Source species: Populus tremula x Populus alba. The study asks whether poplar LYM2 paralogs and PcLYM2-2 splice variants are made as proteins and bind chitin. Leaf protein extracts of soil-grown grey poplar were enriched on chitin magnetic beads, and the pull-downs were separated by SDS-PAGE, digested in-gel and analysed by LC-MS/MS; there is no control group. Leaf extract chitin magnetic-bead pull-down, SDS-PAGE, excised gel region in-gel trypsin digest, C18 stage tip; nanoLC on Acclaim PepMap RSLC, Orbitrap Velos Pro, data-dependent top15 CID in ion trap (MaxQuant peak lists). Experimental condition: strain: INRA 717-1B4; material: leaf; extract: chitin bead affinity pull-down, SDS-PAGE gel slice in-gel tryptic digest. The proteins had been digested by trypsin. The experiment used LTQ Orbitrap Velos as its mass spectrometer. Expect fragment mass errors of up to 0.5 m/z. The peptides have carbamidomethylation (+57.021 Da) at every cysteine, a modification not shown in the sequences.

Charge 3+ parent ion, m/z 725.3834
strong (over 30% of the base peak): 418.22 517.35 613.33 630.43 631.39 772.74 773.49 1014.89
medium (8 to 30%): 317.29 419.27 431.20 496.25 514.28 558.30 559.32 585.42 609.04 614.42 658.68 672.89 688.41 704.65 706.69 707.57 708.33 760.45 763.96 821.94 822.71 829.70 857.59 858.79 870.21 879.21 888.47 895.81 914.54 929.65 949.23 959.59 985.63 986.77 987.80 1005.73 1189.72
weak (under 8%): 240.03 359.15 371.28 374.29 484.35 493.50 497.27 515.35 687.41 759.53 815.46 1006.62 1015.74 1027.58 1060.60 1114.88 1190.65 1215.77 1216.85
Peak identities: y(3) +GIK = 317.29, y(4) +T = 418.22, y(5) +V = 517.35, y(6) +L = 630.43, y(8) +QV = 857.59, y(9) +Q = 985.63, y(9)^2 = 493.50, y(10)^2 +E = 558.30, y(11) +T = 1215.77, y(15)^2 = 821.94, y(16)^2 +F = 895.81, y(18)^2 +PS = 987.80, b(7) = 760.45, b(8) +Q = 888.47, b(9) +A = 959.59, b(10) +T = 1060.60, b(15)^2 = 829.70, b(16)^2 +V = 879.21, b(17)^2 +T = 929.65, b(19)^2 +GI = 1014.89, b(5)-H2O = 514.28, b(6)-H2O = 613.33, b(16)-H2O^2 = 870.21, b(18)-H2O^2 = 949.23, b(19)-H2O^2 = 1005.73, y(14)^2 or b(14)^2 = 772.74, y(4) 13C = 419.27, b(5)-H2O 13C = 515.35, b(6)-H2O 13C = 614.42, y(9) 13C = 986.77
Interpretation: EAPSFVEQATEQQVLVTGIK
Chance of being right: 99%
Runners-up: none found
Mods: none
Calculated mass: 2173.1267 Da
Bonds covered: 14 of 19
Observed mass: 2173.128 Da